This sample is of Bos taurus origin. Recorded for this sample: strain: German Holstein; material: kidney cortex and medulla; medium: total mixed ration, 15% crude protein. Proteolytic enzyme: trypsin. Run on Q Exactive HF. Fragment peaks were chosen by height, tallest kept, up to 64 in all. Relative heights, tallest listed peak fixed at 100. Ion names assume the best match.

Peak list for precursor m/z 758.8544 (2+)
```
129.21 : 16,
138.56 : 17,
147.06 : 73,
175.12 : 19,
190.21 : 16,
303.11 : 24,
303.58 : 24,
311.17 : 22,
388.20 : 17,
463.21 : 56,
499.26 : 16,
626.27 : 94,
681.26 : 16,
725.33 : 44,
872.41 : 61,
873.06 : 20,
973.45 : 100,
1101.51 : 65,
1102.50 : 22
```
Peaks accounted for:
- y1+ +R, 175.12
- y4+ +GGC[+71.0371], 463.21
- y5+ +Y, 626.27
- y6+ +V, 725.33
- y7+ +F, 872.41
- y8+ +T, 973.45
- y9+ +Q, 1101.51
- internal-C[+71.0371]Q, 303.11
Peptide: AGLC[+71.0371]QTFVYGGC[+71.0371]R - very strong
Elemental formula: C65H101N19O19S2
Precursor error: -1.3 ppm
Share of listed intensity explained: 64%
Backbone bonds with an ion: 7 of 12
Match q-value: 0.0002
Organism: Bos taurus
Residues whose order the peaks leave open: A1-C4, G10-C12